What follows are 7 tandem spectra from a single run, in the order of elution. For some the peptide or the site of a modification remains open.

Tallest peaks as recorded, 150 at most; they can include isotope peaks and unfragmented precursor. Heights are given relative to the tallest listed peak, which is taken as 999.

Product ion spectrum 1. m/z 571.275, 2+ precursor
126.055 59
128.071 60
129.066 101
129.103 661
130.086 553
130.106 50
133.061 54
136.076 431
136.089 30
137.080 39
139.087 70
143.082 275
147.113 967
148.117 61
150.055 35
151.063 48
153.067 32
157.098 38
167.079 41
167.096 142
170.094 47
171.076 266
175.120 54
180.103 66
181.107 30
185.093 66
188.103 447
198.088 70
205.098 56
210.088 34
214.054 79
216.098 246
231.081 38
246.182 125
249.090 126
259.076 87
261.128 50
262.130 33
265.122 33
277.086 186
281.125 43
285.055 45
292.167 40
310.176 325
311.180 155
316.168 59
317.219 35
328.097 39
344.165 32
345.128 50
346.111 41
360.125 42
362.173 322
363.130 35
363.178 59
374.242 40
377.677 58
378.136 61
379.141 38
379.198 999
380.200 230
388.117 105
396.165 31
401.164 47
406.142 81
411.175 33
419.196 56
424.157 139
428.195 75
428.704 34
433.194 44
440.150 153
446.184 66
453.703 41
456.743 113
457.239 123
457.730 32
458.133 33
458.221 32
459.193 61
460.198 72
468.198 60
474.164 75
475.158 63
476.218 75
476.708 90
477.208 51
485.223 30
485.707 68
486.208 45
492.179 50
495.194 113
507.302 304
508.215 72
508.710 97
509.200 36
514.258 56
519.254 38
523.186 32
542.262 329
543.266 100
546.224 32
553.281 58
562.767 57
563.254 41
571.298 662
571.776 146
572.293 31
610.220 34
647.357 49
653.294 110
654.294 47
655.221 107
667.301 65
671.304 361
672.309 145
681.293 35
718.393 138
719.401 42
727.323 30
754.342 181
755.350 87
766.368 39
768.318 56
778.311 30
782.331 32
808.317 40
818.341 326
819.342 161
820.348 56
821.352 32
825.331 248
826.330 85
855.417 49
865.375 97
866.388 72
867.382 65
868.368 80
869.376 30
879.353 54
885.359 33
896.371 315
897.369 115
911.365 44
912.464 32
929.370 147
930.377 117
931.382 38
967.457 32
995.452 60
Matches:
- NDH[Carbamidomethyl]AC[Carbamidomethyl]LGAVK, probability 0.75
Precursor neutral mass: 1140.535 Da
Fragment matches:
ion	m/z
y1-H2O	129.10
y1-NH3	130.09
y1-H2O 13C	130.11
y1	147.11
y1 13C	148.12
y2	246.18
y3	317.22
y4	374.24
a3	396.17
b3-H2O	406.14
b3	424.16
y8^2	456.74
b4	495.19
y9^2	514.26
precursor-NH3^2	562.77
y6	647.36
b5	655.22
y7	718.39
y7 13C	719.40
b6	768.32
b7-NH3	808.32
b7	825.33
b7 13C	826.33
b8-NH3	879.35
b8	896.37
b8 13C	897.37
y8	912.46
b9	995.45

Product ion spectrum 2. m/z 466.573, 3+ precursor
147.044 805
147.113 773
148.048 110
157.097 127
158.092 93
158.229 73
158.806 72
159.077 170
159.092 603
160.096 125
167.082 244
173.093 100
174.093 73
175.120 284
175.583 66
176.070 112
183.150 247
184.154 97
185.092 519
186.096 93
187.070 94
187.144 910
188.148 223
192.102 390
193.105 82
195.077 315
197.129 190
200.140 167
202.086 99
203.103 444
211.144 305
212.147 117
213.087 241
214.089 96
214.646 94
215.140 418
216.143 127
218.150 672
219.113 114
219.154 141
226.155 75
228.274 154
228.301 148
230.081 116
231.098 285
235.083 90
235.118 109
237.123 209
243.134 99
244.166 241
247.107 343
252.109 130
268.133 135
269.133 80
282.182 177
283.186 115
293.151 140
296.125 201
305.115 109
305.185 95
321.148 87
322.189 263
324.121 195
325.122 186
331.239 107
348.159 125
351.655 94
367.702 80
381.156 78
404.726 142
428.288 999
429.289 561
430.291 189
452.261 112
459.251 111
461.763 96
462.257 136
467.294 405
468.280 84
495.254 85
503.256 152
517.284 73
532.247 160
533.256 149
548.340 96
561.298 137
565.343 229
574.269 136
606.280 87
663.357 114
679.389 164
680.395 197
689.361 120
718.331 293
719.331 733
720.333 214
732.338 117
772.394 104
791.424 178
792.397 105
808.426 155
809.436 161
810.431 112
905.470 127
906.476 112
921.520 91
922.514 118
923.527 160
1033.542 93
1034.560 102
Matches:
- YT[Dehydrated]TELENHPLAK, probability 0.55
- YTTE[Dehydrated]LENHPLAK, probability 0.20
- YTT[Dehydrated]ELENHPLAK, probability 0.15
Precursor neutral mass: 1396.697 Da
Fragment matches (top candidate):
ion	m/z
y1	147.11
y2-H2O	200.14
y4^2	214.65
y2	218.15
a2	219.11
y2 13C	219.15
b2	247.11
int PLA	282.18
y3	331.24
b3	348.16
int ENH	381.16
y7^2	404.73
y4	428.29
y4 13C	429.29
y4 13C2	430.29
y8-H2O^2	452.26
y5	565.34
y6	679.39
b6	719.33
b6 13C	720.33
y7	808.43
y7 13C	809.44
y8	921.52
y9-NH3	1033.54

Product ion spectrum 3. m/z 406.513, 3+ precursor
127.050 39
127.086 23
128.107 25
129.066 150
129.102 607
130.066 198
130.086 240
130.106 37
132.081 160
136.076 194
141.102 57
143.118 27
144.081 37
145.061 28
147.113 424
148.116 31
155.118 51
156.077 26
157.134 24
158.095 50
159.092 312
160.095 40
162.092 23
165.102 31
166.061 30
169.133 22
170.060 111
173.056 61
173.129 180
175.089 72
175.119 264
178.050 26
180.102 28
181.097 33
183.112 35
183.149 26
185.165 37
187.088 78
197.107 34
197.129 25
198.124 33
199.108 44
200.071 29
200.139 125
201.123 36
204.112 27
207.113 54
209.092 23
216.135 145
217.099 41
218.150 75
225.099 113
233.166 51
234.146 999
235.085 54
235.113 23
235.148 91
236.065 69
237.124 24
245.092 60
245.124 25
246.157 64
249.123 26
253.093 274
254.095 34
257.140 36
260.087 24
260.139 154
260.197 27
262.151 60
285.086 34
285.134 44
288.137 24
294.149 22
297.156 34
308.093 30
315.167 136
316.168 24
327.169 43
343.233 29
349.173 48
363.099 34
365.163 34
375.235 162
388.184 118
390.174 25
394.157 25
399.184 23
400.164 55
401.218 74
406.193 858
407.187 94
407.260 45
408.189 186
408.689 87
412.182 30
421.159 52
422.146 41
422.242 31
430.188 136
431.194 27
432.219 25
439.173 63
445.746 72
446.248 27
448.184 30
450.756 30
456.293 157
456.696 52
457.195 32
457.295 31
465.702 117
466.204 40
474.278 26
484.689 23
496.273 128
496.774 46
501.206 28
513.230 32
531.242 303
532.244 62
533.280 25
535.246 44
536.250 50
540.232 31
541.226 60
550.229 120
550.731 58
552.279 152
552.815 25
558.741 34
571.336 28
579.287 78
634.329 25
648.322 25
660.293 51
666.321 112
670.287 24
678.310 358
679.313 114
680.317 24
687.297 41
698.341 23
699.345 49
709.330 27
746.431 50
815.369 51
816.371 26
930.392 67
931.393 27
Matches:
- TWDHFTDD[Dehydrated]AK, probability 0.85
Bonds covered: 8 of 9 | Taxon: Bombyx mori | Precursor neutral mass: 1216.517 Da
Fragment matches:
ion	m/z
y1-H2O	129.10
y1-NH3	130.09
y1-H2O 13C	130.11
y1	147.11
y1 13C	148.12
imm(W)	159.09
imm(W) 13C	160.10
y2-H2O	200.14
y2-NH3	201.12
y2	218.15
a2	260.14
b2	288.14
y3-H2O	297.16
y3	315.17
y3 13C	316.17
y7-H2O^2	399.18
int DHF	400.16
y7^2	408.19
y7^2 13C	408.69
y4-H2O	412.18
int WDH	439.17
y8-H2O^2	456.70
y8-H2O^2 13C	457.20
y8^2	465.70
y8^2 13C	466.20
int DHFT	501.21
y5-H2O	513.23
y5	531.24
y5 13C	532.24
y9-NH3^2	550.23
y9-NH3^2 13C	550.73
y9^2	558.74
y6	678.31
y6 13C	679.31
y6 13C2	680.32
b5	687.30
y7	815.37
y7 13C	816.37
y8	930.39
y8 13C	931.39

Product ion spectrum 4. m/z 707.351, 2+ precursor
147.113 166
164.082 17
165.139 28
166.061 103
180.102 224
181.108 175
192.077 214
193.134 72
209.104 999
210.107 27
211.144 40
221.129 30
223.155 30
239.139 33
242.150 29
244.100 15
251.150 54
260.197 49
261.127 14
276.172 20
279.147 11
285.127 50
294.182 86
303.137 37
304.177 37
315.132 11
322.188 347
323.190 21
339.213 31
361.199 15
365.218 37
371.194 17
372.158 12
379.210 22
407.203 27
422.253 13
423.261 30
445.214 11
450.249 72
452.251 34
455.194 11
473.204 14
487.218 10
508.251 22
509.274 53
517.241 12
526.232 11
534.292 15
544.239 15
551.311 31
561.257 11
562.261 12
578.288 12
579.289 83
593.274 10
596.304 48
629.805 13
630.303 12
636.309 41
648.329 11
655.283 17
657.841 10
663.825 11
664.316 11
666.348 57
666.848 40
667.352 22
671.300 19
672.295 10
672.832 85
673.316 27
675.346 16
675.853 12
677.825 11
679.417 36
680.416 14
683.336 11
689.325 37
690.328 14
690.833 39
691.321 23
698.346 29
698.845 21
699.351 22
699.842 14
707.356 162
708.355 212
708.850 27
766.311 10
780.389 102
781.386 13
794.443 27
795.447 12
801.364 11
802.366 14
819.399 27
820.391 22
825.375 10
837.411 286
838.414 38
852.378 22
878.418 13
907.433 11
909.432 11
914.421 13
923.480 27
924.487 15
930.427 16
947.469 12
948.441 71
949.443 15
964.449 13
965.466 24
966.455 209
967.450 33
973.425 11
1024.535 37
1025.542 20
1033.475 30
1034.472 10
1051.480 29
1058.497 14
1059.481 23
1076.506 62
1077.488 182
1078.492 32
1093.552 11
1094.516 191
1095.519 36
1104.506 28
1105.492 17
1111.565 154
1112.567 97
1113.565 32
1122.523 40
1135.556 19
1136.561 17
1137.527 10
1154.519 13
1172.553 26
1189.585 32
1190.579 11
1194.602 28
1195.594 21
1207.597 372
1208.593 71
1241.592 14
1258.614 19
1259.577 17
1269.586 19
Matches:
- [Acetyl]-IM[Oxidation]STEDKQYLK, probability 0.85
Bonds covered: 10 of 10 | Precursor neutral mass: 1412.687 Da
Fragment matches:
ion	m/z
y1	147.11
b2-CH4SO	239.14
y2	260.20
b2-H2O	285.13
b2	303.14
b3-H2O	372.16
y3	423.26
b4-H2O	473.20
b8-H2O^2	487.22
y4-NH3	534.29
y4	551.31
y10^2	629.81
y10^2 13C	630.30
y5	679.42
y5 13C	680.42
precursor-H2O^2	698.35
precursor-H2O^2 13C	698.85
precursor-H2O^2 13C2	699.35
precursor^2	707.36
y6	794.44
y6 13C	795.45
y7	923.48
y7 13C	924.49
b8-H2O	973.43
y8	1024.54
y8 13C	1025.54
y9-H2O	1093.55
y9	1111.57
y9 13C	1112.57
y9 13C2	1113.57
b9	1154.52
y10-CH4SO	1194.60
y10-NH3	1241.59
y10	1258.61

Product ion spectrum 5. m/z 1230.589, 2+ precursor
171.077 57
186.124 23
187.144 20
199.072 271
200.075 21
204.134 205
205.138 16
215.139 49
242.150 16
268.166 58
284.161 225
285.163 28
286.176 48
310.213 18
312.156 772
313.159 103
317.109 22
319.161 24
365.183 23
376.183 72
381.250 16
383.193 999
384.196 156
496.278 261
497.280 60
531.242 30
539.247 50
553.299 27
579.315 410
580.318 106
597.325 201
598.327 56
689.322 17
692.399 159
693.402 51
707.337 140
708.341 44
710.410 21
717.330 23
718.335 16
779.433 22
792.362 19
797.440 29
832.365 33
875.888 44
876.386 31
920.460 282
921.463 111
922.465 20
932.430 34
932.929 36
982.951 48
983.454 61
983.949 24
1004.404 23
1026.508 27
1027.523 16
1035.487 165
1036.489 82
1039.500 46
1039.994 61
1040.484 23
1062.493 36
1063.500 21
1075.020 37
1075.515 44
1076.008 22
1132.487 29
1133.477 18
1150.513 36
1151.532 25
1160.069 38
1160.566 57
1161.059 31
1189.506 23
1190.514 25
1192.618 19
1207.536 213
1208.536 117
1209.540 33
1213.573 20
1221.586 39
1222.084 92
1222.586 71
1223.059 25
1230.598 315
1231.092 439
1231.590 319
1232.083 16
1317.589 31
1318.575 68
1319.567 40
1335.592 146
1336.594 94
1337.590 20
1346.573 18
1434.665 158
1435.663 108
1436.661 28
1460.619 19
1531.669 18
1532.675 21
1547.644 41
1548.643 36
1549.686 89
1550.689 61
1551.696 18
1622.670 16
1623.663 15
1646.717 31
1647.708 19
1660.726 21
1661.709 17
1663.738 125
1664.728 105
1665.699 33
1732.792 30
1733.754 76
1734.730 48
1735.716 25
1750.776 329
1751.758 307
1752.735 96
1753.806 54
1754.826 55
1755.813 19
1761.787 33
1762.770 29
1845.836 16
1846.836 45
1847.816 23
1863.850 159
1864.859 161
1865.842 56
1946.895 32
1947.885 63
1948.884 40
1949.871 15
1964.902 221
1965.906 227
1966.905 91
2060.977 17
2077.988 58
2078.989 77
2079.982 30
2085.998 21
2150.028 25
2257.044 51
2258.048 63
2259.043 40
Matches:
- [Delta:H(2)C(2)]-DGLALTLSNDVQGDDGRPAYGDGK, probability 0.90
Bonds covered: 20 of 23 | Precursor neutral mass: 2459.163 Da
Fragment matches:
ion	m/z
a2	171.08
y2-H2O	186.12
int LT-CO	187.14
b2	199.07
b2 13C	200.08
y2	204.13
y2 13C	205.14
int LT	215.14
int GLA	242.15
int ALT-H2O	268.17
a3	284.16
a3 13C	285.16
int ALT	286.18
b3	312.16
b3 13C	313.16
int SND	317.11
y3	319.16
b4-H2O	365.18
y4	376.18
b4	383.19
b4 13C	384.20
b5	496.28
b5 13C	497.28
y5	539.25
b6-H2O	579.32
b6-H2O 13C	580.32
b6	597.33
b6 13C	598.33
y7-H2O	689.32
b7-H2O	692.40
b7-H2O 13C	693.40
y7	707.34
y7 13C	708.34
b7	710.41
b8-H2O	779.43
b8	797.44
y16^2	832.37
y17^2	875.89
y17^2 13C	876.39
y9	920.46
y9 13C	921.46
y9 13C2	922.47
y18^2	932.43
y18^2 13C	932.93
y19^2	982.95
y19^2 13C	983.45
y19^2 13C2	983.95
b10	1026.51
y10	1035.49
y10 13C	1036.49
y20^2	1039.50
y20^2 13C	1039.99
y21^2	1075.02
y21^2 13C	1075.52
y21^2 13C2	1076.01
y11-NH3	1133.48
y11	1150.51
y23^2	1160.07
y23^2 13C	1160.57
y23^2 13C2	1161.06
y12-NH3	1190.51
y12	1207.54
y12 13C	1208.54
y12 13C2	1209.54
precursor-H2O^2	1221.59
precursor-NH3^2	1222.08
precursor-NH3^2 13C	1222.59
y13-H2O	1317.59
y13-NH3	1318.58
y13-NH3 13C	1319.57
y13	1335.59
y13 13C	1336.59
y13 13C2	1337.59
y14	1434.67
y14 13C	1435.66
y14 13C2	1436.66
y15-H2O	1531.67
y15-NH3	1532.68
y15	1549.69
y15 13C	1550.69
y15 13C2	1551.70
y16-NH3	1646.72
y16-NH3 13C	1647.71
y16	1663.74
y16 13C	1664.73
y17-NH3	1733.75
y17	1750.78
y18-H2O	1845.84
y18-NH3	1846.84
y18	1863.85
y18 13C	1864.86
y19-H2O	1946.90
y19-NH3	1947.89
y19-NH3 13C	1948.88
y19-NH3 13C2	1949.87
y19	1964.90
y19 13C	1965.91
y19 13C2	1966.91
y20	2077.99
y20 13C	2078.99
y20 13C2	2079.98
b22	2257.04
b22 13C	2258.05
b22 13C2	2259.04

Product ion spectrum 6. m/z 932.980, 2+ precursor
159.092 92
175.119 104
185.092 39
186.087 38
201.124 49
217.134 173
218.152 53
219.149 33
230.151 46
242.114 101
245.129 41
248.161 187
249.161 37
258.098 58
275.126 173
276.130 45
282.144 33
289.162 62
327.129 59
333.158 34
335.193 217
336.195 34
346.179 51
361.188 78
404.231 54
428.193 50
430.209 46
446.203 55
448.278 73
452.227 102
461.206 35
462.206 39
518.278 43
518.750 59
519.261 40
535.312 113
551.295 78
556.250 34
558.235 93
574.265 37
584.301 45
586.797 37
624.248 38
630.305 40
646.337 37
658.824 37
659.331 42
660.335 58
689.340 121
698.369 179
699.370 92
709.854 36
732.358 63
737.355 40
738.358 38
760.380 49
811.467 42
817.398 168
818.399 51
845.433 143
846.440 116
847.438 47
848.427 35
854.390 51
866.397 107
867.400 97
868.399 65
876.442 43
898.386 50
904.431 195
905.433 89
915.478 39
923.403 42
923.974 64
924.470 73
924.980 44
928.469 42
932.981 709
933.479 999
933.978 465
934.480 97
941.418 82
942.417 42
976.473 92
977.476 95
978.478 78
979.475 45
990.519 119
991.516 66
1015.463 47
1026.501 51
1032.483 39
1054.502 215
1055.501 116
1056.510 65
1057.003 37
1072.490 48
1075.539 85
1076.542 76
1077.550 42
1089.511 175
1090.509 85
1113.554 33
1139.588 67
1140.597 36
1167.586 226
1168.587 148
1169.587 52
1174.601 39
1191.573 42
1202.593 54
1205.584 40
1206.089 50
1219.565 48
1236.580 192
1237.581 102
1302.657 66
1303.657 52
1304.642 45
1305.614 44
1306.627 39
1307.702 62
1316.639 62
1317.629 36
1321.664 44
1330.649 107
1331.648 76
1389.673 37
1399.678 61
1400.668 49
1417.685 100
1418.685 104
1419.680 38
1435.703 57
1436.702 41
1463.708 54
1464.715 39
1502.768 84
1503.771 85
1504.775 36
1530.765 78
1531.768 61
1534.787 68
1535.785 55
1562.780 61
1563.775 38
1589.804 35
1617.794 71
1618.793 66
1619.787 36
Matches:
- AEAM[Oxidation]RPAQ[Ammonia-loss]SILYSLSTK, probability 0.35
Precursor neutral mass: 1863.945 Da
Fragment matches:
ion	m/z
y2-H2O	230.15
y2	248.16
y3	335.19
y3 13C	336.20
y4	448.28
b9-H2O^2	462.21
b10-H2O^2	518.75
y5	535.31
b5-NH3	558.24
b11^2	584.30
y6	698.37
y6 13C	699.37
b8	854.39
b9-H2O	923.40
precursor-H2O^2	923.97
precursor-H2O^2 13C	924.47
precursor^2	932.98
precursor^2 13C	933.48
precursor^2 13C2	933.98
precursor^2 13C3	934.48
b9	941.42
b9 13C	942.42
a10	1026.50
b10	1054.50
b10 13C	1055.50
b10 13C2	1056.51
a11	1139.59
a11 13C	1140.60
b11	1167.59
b11 13C	1168.59
b11 13C2	1169.59
a12	1302.66
a12 13C	1303.66
b12	1330.65
b12 13C	1331.65
b13-H2O	1399.68
b13	1417.69
b13 13C	1418.69
b13 13C2	1419.68
a14	1502.77
a14 13C	1503.77
a14 13C2	1504.78
b14	1530.77
b14 13C	1531.77
a15	1589.80
b15	1617.79
b15 13C	1618.79
b15 13C2	1619.79

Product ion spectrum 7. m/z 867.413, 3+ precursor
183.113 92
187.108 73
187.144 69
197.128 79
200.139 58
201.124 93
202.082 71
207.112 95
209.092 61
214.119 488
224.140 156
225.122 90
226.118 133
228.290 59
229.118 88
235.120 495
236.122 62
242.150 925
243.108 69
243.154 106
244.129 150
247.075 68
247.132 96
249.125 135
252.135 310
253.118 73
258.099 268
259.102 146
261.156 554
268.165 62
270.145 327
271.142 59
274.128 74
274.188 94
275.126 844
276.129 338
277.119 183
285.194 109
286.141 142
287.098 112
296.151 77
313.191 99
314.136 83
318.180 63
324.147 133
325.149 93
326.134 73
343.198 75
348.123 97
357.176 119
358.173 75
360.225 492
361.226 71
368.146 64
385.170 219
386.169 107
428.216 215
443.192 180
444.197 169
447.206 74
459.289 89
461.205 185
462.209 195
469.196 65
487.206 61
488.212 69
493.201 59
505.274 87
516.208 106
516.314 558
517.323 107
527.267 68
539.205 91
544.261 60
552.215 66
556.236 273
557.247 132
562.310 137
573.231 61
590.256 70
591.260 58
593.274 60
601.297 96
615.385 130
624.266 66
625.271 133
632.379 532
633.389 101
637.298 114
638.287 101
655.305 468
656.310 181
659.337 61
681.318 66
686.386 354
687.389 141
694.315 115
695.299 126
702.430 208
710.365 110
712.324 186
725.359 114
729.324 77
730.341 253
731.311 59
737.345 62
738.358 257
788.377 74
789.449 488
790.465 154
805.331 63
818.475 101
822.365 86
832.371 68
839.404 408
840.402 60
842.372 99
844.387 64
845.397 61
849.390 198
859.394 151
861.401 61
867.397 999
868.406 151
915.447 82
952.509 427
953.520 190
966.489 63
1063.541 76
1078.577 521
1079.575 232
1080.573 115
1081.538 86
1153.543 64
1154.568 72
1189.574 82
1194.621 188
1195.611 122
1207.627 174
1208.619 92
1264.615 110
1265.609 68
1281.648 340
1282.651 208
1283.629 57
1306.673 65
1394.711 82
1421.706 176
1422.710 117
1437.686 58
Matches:
- [Acetyl]-NIDGNVGFMDTLSNQYSSVGVVNK, probability 0.60
Precursor neutral mass: 2599.217 Da
Fragment matches:
ion	m/z
int LS-H2O	183.11
int SV	187.11
int LS	201.12
int SN	202.08
int NV	214.12
int ID	229.12
a2	242.15
int NQ	243.11
a2 13C	243.15
y2-NH3	244.13
int MD	247.08
b2-H2O	252.14
b2-NH3	253.12
y2	261.16
b2	270.15
int GNV	271.14
int IDG	286.14
int DGN	287.10
y3-NH3	343.20
int MDT	348.12
a3	357.18
y3	360.23
y3 13C	361.23
b3-NH3	368.15
b3	385.17
int DGNV	386.17
y4	459.29
int MDTL	461.21
int SNQY	493.20
y5	516.31
b5-NH3	539.21
b5	556.24
y6	615.39
b6-H2O	637.30
b6-NH3	638.29
b6	655.31
b6 13C	656.31
b7-H2O	694.32
b7-NH3	695.30
b7	712.32
y8	789.45
b8-NH3	842.37
b8	859.39
precursor-H2O^3	861.40
y9	952.51
y9 13C	953.52
y10-NH3	1063.54
y11	1194.62
y12-NH3	1264.62
y12-NH3 13C	1265.61
y12	1281.65
y12 13C	1282.65
y13	1394.71

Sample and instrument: Biological source: Bombyx mori. Sample conditions: material: whole animal; time: egg, freshly laid (white); stage: egg. Digestion enzyme: trypsin. Peptides were fragmented with HCD and the spectra were recorded on Orbitrap Exploris 480.